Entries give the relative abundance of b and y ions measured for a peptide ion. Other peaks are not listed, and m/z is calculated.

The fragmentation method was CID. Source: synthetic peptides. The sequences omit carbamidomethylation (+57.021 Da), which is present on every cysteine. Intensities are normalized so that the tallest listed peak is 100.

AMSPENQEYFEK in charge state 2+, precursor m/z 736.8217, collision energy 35
* 276.155 -- 2 y2
* 290.117 -- 4 b3
* 387.170 -- 1 b4
* 422.198 -- 1 y6++
* 423.224 -- 6 y3
* 479.219 -- 1 y7++
* 516.212 -- 1 b5
* 543.741 -- 1 y8++
* 586.287 -- 6 y4
* 592.267 -- 100 y9++
* 630.255 -- 1 b6
* 635.783 -- 81 y10++
* 701.303 -- 2 y11++
* 715.330 -- 6 y5
* 758.314 -- 1 b7
* 843.388 -- 3 y6
* 887.356 -- 2 b8
* 957.431 -- 8 y7
* 1050.420 -- 4 b9
* 1086.474 -- 3 y8
* 1183.527 -- 26 y9
* 1197.488 -- 3 b10
* 1270.559 -- 13 y10
* 1326.531 -- 3 b11

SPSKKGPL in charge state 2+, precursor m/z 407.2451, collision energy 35
* 132.102 -- 4 y1
* 185.092 -- 18 b2
* 229.155 -- 25 y2
* 264.661 -- 1 b5++
* 272.124 -- 3 b3
* 286.176 -- 8 y3
* 293.171 -- 1 b6++
* 315.203 -- 60 y6++
* 341.698 -- 24 b7++
* 363.729 -- 100 y7++
* 400.219 -- 5 b4
* 414.271 -- 10 y4
* 528.314 -- 7 b5
* 542.366 -- 19 y5
* 585.336 -- 5 b6
* 629.398 -- 48 y6
* 682.388 -- 5 b7
* 726.451 -- 2 y7

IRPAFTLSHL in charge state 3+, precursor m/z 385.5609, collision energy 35
* 132.102 -- 15 y1
* 184.126 -- 1 b3++
* 219.645 -- 2 b4++
* 235.142 -- 14 y4++
* 269.161 -- 4 y2
* 270.192 -- 5 b2
* 285.666 -- 54 y5++
* 293.179 -- 33 b5++
* 343.703 -- 100 b6++
* 356.193 -- 46 y3
* 359.200 -- 5 y6++
* 367.245 -- 13 b3
* 400.245 -- 27 b7++
* 438.282 -- 15 b4
* 443.245 -- 9 y8++
* 443.761 -- 9 b8++
* 469.277 -- 59 y4
* 512.290 -- 19 b9++
* 521.296 -- 3 y9++
* 570.325 -- 32 y5
* 585.351 -- 37 b5
* 686.398 -- 10 b6
* 717.393 -- 1 y6
* 799.482 -- 1 b7
* 886.515 -- 1 b8

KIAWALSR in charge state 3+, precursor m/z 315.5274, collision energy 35
* 157.115 -- 2 b3++
* 175.119 -- 6 y1
* 188.121 -- 49 y3++
* 223.640 -- 16 y4++
* 242.186 -- 4 b2
* 250.155 -- 24 b4++
* 262.151 -- 64 y2
* 285.674 -- 49 b5++
* 313.223 -- 1 b3
* 342.216 -- 48 b6++
* 352.198 -- 3 y6++
* 375.235 -- 100 y3
* 385.732 -- 7 b7++
* 446.272 -- 12 y4
* 499.303 -- 14 b4
* 570.340 -- 49 b5
* 632.352 -- 1 y5
* 683.424 -- 1 b6
* 703.389 -- 1 y6

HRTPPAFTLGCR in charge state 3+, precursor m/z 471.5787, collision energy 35
* 168.078 -- 1 y2++
* 175.119 -- 4 y1
* 198.111 -- 1 b3++
* 253.131 -- 4 y4++
* 294.167 -- 5 b2
* 295.164 -- 9 b5++
* 303.655 -- 8 y5++
* 330.682 -- 25 b6++
* 335.150 -- 12 y2
* 377.189 -- 10 y6++
* 392.171 -- 100 y3
* 395.215 -- 8 b3
* 404.217 -- 53 b7++
* 454.741 -- 61 b8++
* 461.234 -- 6 y8++
* 492.268 -- 2 b4
* 505.255 -- 63 y4
* 509.761 -- 10 y9++
* 511.283 -- 38 b9++
* 539.793 -- 4 b10++
* 560.284 -- 5 y10++
* 589.320 -- 2 b5
* 606.303 -- 40 y5
* 619.809 -- 6 b11++
* 638.335 -- 3 y11++
* 660.358 -- 23 b6
* 753.371 -- 10 y6
* 807.426 -- 12 b7
* 824.408 -- 4 y7
* 908.474 -- 4 b8
* 921.461 -- 2 y8
* 1018.514 -- 1 y9
* 1021.558 -- 1 b9

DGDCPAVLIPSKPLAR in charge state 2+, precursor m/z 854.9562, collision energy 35
* 246.156 -- 1 y2
* 288.083 -- 1 b3
* 359.240 -- 1 y3
* 441.282 -- 1 y8++
* 448.113 -- 2 b4
* 456.293 -- 7 y4
* 545.166 -- 1 b5
* 547.358 -- 1 y10++
* 584.388 -- 2 y5
* 616.203 -- 4 b6
* 627.313 -- 1 b12++
* 631.403 -- 11 y12++
* 671.420 -- 2 y6
* 711.419 -- 20 y13++
* 715.272 -- 12 b7
* 732.382 -- 2 b14++
* 768.473 -- 100 y7
* 797.443 -- 16 y15++
* 828.356 -- 20 b8
* 881.557 -- 26 y8
* 941.440 -- 24 b9
* 994.641 -- 34 y9
* 1038.492 -- 1 b10
* 1093.709 -- 9 y10
* 1125.525 -- 1 b11
* 1164.746 -- 2 y11
* 1253.620 -- 1 b12
* 1261.799 -- 7 y12
* 1421.830 -- 1 y13
* 1463.756 -- 1 b14
* 1534.793 -- 1 b15
* 1593.878 -- 1 y15

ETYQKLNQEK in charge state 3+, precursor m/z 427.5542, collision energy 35
* 138.581 -- 1 y2++
* 147.113 -- 7 y1
* 202.611 -- 1 y3++
* 231.098 -- 2 b2
* 259.632 -- 5 y4++
* 276.155 -- 4 y2
* 316.174 -- 16 y5++
* 380.222 -- 100 y6++
* 382.203 -- 5 b6++
* 394.161 -- 6 b3
* 404.214 -- 15 y3
* 439.224 -- 2 b7++
* 444.251 -- 56 y7++
* 503.254 -- 2 b8++
* 518.257 -- 45 y4
* 522.219 -- 4 b4
* 525.783 -- 24 y8++
* 567.775 -- 14 b9++
* 576.306 -- 18 y9++
* 631.341 -- 3 y5
* 650.314 -- 1 b5
* 759.436 -- 1 y6
* 763.398 -- 1 b6
* 1005.500 -- 1 b8